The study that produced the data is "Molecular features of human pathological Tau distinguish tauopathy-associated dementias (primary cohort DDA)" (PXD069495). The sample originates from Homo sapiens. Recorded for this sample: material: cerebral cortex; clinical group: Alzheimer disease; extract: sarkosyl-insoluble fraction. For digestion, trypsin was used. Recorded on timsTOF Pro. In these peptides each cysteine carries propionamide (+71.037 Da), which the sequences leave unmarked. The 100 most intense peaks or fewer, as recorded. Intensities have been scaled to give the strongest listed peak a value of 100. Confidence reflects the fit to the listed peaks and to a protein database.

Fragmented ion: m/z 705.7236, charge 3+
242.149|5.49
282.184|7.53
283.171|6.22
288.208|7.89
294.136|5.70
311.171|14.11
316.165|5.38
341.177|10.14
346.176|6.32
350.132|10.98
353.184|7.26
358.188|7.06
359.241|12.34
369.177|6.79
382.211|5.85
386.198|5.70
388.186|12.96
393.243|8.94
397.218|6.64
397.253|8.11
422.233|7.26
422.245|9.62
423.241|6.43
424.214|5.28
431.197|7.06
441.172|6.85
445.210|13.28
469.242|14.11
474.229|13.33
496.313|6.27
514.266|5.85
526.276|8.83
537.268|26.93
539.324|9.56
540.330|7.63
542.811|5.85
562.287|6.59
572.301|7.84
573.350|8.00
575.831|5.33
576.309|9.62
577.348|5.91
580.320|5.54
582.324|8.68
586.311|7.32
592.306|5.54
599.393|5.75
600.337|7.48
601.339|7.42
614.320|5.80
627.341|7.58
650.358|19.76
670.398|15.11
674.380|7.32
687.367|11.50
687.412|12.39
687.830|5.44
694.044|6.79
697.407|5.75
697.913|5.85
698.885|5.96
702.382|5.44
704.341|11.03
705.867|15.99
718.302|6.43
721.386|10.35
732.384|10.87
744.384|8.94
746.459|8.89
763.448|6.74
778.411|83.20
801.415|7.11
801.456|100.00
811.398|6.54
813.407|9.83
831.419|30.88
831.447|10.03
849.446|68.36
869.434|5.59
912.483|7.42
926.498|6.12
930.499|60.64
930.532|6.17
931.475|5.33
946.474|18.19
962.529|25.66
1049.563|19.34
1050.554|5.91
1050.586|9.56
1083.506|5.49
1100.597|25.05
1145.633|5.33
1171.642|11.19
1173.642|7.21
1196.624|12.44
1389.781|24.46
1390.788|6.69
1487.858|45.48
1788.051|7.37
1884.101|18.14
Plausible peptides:
1. AGSATVLSGSIAGLEGGSQLALR [99%]
Molecular formula: C89H155N27O32; Precursor error: +7.5 ppm; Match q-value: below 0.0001; Protein: Unconventional myosin-XVIIIa (MYO18A, Q92614); Position in protein: 978-1000; Organism: Homo sapiens; Stretches of unproven order: A1-T5, V6-L7, G13-L14, S18-L20, L22-R23
Fragment annotation: 242.149 internal-IAG | 288.208 y2 | 359.241 y3 | 388.186 b5 | 469.242 b6-H2O | 582.324 b7-H2O | 600.337 b7 | 670.398 y6-NH3 | 687.367 b8 | 687.412 y6 | 744.384 b9 | 801.456 y8 | 813.407 b10-H2O | 831.419 b10 | 912.483 y9-H2O | 926.498 b11-H2O | 930.499 y9 | 1100.597 y11 | 1171.642 y12